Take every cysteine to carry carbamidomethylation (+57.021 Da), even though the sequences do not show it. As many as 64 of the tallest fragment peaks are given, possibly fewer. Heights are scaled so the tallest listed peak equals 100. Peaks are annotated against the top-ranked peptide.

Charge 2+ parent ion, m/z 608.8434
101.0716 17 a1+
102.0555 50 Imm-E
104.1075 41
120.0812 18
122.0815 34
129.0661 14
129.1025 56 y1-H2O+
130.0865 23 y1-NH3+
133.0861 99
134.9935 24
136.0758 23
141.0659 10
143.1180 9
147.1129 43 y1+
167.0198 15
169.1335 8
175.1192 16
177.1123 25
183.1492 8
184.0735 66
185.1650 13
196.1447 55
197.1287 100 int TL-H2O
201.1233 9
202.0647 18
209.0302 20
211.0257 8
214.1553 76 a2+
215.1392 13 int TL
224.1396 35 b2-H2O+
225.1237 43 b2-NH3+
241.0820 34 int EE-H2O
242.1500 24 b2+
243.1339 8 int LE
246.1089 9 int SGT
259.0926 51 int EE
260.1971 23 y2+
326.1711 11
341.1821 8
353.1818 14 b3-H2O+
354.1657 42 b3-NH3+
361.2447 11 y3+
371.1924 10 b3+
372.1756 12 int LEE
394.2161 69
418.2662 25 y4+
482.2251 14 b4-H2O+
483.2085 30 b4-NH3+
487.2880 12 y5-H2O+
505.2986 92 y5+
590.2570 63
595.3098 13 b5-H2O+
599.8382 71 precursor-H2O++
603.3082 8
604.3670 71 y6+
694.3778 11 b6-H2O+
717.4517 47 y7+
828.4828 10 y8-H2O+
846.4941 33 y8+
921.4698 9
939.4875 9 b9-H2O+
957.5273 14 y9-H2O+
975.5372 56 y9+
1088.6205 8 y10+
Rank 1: QLEELVSGTLK
Estimated probability: 0.99
Chemical formula: C53H93N13O19
Error: +1.0 ppm
Bond coverage: 10 of 10
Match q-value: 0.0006
Precursor neutral mass: 1215.672 Da
Stretches of unproven order: none

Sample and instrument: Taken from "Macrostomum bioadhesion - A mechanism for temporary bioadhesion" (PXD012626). The specimen is from Macrostomum lignano. The sample: strain: DV1. Digestion of the proteins employed trypsin. Instrument: Q Exactive (fragmentation by HCD).